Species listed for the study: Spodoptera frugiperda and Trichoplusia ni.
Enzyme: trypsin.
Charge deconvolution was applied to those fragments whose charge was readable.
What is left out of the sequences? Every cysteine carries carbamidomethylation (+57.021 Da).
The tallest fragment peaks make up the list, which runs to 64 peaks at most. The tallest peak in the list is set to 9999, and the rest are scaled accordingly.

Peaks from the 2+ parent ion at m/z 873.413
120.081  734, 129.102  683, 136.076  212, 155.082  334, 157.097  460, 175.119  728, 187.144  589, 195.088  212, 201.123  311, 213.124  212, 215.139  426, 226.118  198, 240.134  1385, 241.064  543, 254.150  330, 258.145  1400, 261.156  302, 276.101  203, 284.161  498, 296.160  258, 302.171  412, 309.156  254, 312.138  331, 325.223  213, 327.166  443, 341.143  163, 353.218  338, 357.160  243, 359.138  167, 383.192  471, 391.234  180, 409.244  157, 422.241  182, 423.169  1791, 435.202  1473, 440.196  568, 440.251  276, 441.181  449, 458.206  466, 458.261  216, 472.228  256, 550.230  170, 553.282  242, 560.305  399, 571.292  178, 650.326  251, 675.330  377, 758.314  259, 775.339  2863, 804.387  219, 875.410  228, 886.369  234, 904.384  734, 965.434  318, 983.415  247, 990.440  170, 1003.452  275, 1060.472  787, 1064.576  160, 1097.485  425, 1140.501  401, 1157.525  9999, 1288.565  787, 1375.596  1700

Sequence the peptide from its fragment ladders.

Precursor record: m/z 873.413 | charge 2+ | neutral mass 1744.811 Da.

Start at 19.018 (water plus a proton) and follow the y series from the C-terminus:
y1 175.119: +156.101 = R
y3 435.202: +260.083 = possibly E + M
y4 550.230: +115.028 = D
y6 775.339: +225.109 = possibly P + Q
y7 904.384: +129.045 = E
y8 1003.452: +99.068 = V
y9 1060.472: +57.020 = G
y10 1157.525: +97.053 = P
y11 1288.565: +131.040 = M
y12 1375.596: +87.031 = S
From: last y ion; to: whole peptide (MH+); difference: 370.22 = an unread stretch

Here is the b series, read from the N-terminus and starting from a proton (1.007):
b ion 157.097: +156.090 = possibly R, or G + V
b ion 258.145: +101.048 = T
b ion 458.261: +200.116 = possibly L/I + S, or T + V

Joining the ladders at b 258.145 and y 1375.596: 113.09 = L/I

Partial sequence: [gap 156.090]TLSMPGVE[gap 225.109]D[gap 260.083]R. Read L as L or I.

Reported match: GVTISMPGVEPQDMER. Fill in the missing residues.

GV accounts for the 156.090 gap (calc. 156.090).
PQ accounts for the 225.109 gap (calc. 225.111).
ME accounts for the 260.083 gap (calc. 260.083).
Total: 1744.812 Da calculated, 1744.811 Da from the precursor.

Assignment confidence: 99%
What each peak is:
- 175.119: y1
- 435.202: y3
- 550.230: y4
- 775.339: y6
- 904.384: y7
- 1003.452: y8
- 1060.472: y9
- 1157.525: y10
- 1288.565: y11
- 1375.596: y12
- 157.097: b2
- 258.145: b3
- 458.261: b5
- 758.314: y6-17
- 886.369: y7-18
- 1140.501: y10-17
- 240.134: b3-18
- 353.218: b4-18
- 440.251: b5-18
- 571.292: b6-18
- 129.102: a2
- 155.082: int(PG)
- 187.144: int(TI-28)
- 201.123: int(VT)
- 215.139: int(TI)
- 226.118: int(PQ)
- 254.150: int(PGV)
- 284.161: int(TIS-18)
- 302.171: int(TIS)
- 341.143: int(PQD)
- 383.192: int(PGVE)